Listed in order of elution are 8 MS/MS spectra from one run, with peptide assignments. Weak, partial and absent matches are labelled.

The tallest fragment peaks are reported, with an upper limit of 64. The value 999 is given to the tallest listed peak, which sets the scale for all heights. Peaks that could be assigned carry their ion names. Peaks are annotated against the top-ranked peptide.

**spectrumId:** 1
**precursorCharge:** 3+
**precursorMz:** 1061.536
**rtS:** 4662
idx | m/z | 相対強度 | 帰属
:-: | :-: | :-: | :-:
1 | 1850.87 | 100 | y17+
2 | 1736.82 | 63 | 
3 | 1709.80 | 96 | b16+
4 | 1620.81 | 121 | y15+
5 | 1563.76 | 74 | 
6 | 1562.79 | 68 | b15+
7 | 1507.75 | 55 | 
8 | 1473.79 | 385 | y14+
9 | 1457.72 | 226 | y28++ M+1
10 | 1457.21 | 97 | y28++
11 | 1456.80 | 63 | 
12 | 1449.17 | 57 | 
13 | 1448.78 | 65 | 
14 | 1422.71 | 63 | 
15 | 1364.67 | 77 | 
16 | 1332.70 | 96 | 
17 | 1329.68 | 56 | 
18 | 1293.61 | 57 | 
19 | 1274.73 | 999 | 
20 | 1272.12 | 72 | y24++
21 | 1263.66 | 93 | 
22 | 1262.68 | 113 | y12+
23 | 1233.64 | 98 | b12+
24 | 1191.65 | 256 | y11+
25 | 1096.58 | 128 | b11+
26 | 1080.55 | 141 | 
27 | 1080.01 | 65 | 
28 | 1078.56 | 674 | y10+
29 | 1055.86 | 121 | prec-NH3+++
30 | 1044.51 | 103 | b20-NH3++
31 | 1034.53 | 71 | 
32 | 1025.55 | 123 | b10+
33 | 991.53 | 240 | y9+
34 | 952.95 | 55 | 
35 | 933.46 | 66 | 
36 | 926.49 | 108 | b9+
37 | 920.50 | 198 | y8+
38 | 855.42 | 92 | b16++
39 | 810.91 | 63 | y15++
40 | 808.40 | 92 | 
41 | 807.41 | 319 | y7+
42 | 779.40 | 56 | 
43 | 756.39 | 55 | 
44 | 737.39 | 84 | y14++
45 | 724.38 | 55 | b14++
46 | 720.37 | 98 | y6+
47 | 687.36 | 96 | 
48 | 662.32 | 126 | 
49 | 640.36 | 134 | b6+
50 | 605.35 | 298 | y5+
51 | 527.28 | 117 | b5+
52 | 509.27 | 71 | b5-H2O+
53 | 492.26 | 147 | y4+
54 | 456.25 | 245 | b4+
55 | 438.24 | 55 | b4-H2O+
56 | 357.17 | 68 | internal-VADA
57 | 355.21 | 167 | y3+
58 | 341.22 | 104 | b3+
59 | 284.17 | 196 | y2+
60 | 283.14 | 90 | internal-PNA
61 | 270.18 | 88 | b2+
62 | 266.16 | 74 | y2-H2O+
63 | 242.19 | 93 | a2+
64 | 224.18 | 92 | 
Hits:
1. [Acetyl]-KVADALTNAVAHVDDM[Oxidation]PNALSALSDLHAHK 0.85
2. other 0.15
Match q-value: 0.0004
Taxon: Homo sapiens

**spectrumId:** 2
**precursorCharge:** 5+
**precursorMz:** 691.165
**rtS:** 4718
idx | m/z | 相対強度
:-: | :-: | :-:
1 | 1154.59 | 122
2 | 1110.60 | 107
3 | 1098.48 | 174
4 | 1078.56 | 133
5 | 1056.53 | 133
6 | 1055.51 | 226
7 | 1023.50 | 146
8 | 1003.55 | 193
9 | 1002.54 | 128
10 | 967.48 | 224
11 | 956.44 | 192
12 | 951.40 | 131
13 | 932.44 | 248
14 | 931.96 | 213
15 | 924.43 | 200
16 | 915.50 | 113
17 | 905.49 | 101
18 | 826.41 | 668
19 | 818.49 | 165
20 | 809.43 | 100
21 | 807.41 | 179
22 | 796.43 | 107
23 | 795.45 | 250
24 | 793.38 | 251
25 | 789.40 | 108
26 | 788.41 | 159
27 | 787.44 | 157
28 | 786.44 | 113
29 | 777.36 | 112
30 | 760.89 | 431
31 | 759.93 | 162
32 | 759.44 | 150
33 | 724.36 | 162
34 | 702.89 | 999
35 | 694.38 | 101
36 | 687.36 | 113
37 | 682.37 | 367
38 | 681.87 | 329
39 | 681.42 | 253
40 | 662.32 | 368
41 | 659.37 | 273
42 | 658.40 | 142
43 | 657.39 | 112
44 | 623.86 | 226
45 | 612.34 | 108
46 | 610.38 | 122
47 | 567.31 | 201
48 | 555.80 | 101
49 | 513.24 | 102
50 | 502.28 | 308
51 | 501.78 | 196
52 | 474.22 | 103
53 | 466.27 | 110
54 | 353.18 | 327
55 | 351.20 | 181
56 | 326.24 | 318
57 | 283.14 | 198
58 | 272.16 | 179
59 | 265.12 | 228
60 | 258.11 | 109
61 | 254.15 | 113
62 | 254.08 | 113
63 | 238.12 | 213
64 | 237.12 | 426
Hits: no confident match

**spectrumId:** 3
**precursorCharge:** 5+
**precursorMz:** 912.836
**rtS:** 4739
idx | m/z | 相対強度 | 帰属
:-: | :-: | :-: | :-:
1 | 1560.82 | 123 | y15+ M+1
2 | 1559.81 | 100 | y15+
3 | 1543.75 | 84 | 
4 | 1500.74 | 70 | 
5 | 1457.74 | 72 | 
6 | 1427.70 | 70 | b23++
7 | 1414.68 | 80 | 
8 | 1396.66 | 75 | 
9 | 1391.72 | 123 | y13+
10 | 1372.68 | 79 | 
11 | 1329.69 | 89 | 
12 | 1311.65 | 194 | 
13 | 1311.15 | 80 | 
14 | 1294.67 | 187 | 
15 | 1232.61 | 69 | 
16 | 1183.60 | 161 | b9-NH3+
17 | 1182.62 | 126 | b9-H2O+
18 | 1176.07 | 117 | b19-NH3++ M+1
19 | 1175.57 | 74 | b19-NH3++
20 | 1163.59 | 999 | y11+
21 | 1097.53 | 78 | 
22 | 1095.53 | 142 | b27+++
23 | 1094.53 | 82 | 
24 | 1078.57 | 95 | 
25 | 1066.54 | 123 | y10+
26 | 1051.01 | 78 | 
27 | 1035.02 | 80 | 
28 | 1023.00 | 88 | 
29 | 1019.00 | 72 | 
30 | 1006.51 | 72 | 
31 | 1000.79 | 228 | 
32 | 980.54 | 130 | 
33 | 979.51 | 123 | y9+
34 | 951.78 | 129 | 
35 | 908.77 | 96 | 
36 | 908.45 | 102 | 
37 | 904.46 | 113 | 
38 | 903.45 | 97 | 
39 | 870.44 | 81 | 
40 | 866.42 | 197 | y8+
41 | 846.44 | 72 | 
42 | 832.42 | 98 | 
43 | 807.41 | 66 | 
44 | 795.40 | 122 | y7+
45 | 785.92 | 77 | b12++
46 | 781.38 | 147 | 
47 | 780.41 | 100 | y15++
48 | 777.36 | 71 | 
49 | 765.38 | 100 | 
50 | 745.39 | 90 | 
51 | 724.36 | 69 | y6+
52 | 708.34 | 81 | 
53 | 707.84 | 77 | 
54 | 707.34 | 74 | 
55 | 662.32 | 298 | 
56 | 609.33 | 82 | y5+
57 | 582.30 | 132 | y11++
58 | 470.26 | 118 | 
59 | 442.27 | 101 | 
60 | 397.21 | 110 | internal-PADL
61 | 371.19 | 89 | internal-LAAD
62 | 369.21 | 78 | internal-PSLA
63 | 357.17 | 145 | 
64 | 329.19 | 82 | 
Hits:
1. LK[Trimethyl]EC[Carbamidomethyl]C[Carbamidomethyl]EKPLLEKSHC[Carbamidomethyl]IAEVENDEM[Oxidation]PADLPSLAADFVESK 0.15
2. LKEC[Carbamidomethyl]C[Carbamidomethyl]EK[Trimethyl]PLLEKSHC[Carbamidomethyl]IAEVENDEM[Oxidation]PADLPSLAADFVESK 0.15
3. LKEC[Carbamidomethyl]C[Carbamidomethyl]EKPLLEK[Trimethyl]SHC[Carbamidomethyl]IAEVENDEM[Oxidation]PADLPSLAADFVESK 0.05
4. other 0.65

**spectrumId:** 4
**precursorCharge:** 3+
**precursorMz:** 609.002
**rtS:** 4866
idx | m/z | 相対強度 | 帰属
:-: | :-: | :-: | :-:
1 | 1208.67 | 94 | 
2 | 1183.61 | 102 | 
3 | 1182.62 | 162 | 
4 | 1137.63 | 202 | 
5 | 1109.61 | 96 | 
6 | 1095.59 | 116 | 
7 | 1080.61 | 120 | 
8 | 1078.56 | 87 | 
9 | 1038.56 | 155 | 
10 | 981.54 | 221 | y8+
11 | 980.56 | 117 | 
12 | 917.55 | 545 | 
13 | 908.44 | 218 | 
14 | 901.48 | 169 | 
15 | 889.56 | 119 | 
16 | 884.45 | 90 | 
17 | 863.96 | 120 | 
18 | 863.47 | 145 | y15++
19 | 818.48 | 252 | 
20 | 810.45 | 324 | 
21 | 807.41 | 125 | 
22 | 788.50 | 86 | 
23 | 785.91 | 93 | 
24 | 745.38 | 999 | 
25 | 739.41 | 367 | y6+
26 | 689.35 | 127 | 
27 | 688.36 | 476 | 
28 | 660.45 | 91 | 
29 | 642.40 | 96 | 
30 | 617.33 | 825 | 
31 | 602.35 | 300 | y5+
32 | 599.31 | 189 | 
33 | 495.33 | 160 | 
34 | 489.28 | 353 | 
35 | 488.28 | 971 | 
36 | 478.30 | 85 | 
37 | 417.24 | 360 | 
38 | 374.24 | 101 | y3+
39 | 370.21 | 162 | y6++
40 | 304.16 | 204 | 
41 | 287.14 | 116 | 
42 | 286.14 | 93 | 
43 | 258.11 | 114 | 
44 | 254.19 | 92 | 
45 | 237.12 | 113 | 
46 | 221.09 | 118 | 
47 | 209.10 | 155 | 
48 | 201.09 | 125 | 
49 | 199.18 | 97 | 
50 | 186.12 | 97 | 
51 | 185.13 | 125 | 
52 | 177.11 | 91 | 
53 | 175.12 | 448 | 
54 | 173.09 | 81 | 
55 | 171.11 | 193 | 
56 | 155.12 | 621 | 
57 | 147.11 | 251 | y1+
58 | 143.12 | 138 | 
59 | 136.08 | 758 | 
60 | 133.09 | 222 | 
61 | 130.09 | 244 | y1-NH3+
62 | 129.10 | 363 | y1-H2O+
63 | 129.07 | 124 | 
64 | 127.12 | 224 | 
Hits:
1. VSKAVEVMIQ[Deamidated]HVENLK 0.65
2. other 0.35

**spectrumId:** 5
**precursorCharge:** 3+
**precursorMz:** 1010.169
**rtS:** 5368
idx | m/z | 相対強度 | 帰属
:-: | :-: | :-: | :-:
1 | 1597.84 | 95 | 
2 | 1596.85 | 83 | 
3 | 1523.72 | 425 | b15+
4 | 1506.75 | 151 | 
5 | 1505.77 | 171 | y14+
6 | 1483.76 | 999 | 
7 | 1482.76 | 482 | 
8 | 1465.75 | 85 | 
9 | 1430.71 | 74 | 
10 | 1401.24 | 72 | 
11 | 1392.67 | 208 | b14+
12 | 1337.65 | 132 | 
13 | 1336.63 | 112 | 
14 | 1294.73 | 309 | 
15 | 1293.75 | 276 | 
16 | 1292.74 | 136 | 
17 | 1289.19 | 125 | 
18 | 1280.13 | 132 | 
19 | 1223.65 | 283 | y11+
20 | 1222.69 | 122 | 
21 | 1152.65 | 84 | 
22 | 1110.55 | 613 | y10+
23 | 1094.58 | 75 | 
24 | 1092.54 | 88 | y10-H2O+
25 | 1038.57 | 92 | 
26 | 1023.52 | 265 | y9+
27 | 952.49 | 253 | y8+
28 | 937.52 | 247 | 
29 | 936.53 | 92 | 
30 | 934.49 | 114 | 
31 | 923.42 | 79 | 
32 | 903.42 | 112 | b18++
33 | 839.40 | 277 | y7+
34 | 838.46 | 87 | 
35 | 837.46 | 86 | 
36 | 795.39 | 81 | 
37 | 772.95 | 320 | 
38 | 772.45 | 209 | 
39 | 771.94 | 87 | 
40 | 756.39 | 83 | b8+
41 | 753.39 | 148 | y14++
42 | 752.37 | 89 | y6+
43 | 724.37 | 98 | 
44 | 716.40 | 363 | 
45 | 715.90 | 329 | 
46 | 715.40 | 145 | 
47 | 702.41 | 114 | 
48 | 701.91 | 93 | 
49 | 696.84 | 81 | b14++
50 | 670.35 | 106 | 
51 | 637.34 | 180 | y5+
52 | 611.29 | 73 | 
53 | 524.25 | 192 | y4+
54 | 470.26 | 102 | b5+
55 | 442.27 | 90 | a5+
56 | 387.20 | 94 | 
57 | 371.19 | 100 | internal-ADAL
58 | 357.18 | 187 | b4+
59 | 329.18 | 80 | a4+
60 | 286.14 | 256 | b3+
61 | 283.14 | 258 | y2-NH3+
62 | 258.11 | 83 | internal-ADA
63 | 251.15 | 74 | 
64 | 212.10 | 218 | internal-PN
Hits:
1. VADALTNAVAHVDDMPNALSALSDLH[Oxidation]AH[Oxidation]K 0.40
2. other 0.60

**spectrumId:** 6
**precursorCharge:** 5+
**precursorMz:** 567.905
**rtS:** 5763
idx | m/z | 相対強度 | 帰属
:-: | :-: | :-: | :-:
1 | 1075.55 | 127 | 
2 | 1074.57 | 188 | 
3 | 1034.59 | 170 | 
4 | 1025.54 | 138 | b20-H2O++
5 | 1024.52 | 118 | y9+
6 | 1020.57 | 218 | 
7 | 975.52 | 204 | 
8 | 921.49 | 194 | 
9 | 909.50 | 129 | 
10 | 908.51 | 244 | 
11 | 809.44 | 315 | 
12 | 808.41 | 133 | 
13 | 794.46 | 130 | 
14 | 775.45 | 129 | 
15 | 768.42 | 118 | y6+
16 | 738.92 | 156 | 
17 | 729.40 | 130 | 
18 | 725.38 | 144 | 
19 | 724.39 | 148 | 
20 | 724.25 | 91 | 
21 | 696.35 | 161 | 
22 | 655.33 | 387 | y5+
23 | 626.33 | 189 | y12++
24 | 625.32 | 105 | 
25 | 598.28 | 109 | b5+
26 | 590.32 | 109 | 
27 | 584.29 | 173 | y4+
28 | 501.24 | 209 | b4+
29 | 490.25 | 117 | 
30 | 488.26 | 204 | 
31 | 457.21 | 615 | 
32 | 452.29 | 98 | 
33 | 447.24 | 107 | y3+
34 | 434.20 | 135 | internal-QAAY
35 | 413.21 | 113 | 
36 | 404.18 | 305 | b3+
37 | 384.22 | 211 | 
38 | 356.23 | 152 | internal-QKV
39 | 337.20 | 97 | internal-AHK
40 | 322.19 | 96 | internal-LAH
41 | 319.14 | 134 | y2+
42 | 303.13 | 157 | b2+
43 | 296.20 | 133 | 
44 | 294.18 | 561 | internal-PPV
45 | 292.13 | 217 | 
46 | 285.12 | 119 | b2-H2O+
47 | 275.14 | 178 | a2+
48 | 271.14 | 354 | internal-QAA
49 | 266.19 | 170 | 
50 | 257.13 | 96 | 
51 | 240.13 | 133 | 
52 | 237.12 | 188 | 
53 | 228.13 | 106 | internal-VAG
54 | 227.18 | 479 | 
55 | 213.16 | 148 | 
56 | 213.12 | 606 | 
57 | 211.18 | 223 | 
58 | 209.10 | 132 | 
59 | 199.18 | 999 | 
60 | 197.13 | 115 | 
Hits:
1. [Delta:H(2)C(2)]-EFTPPVQAAYQKVVAGVANALAHKYH 0.40
2. other 0.60

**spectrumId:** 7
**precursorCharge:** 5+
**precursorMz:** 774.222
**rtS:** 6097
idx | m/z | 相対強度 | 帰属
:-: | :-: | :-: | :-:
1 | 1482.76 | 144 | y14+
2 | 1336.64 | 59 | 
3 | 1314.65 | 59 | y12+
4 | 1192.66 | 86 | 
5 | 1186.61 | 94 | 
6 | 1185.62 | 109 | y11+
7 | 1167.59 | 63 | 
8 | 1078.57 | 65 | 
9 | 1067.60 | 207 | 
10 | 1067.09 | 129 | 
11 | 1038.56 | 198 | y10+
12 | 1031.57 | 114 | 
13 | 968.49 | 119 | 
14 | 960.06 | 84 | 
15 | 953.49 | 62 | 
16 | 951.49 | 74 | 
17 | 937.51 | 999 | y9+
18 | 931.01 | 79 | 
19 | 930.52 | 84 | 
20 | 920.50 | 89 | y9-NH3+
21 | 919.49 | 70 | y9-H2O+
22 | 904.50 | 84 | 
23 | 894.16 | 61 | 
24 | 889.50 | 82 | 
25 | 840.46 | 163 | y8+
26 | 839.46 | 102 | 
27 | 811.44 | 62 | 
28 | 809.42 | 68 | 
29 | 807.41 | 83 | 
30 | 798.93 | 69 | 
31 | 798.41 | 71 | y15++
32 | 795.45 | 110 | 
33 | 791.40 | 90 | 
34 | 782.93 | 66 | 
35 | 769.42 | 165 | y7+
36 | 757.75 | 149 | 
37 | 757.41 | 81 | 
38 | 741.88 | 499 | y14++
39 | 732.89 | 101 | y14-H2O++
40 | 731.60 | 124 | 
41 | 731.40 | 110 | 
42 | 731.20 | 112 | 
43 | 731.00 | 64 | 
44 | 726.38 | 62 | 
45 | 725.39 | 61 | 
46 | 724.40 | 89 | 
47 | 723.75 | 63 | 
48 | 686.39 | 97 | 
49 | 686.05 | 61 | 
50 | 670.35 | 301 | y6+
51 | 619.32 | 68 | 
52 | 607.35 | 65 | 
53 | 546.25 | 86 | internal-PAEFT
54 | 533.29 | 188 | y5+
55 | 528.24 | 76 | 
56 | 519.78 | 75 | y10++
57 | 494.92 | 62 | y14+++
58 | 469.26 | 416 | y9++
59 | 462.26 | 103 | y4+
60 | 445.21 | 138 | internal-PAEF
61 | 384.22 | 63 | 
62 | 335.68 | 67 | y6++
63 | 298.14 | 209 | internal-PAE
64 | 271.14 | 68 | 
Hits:
1. [Carbamyl]-VDPVNFKLLSHC[Carbamidomethyl]LLVTLAAHLPAEFTPAVHASLDK 0.25
2. VDPVNFK[Carbamyl]LLSHC[Carbamidomethyl]LLVTLAAHLPAEFTPAVHASLDK 0.10
3. other 0.65

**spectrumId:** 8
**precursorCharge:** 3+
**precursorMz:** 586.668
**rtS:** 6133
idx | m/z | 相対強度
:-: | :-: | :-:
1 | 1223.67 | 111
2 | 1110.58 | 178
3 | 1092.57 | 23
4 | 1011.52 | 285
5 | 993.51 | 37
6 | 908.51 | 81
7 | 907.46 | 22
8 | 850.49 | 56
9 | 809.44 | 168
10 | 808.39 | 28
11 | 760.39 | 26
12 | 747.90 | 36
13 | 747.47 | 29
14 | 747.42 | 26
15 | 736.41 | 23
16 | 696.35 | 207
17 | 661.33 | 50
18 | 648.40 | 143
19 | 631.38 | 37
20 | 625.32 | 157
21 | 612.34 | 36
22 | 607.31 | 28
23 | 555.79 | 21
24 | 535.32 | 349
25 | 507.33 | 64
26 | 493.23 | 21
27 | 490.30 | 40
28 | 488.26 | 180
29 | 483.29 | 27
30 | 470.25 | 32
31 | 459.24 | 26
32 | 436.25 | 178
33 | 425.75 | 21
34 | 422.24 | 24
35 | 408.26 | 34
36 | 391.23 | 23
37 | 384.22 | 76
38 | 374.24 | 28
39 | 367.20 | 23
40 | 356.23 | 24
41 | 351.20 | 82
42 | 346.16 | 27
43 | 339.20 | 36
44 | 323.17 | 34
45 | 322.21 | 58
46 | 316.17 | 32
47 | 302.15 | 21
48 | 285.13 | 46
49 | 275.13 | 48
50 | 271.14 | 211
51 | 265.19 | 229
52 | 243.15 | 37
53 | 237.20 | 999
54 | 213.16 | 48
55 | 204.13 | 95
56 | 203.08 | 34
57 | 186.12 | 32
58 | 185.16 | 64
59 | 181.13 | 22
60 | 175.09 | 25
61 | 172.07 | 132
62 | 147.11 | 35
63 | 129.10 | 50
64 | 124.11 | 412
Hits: unidentified

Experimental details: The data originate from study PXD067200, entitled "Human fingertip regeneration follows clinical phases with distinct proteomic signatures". The biological source of the sample is Homo sapiens. Enzyme used for proteolysis: trypsin. The spectra were recorded on Q Exactive HF.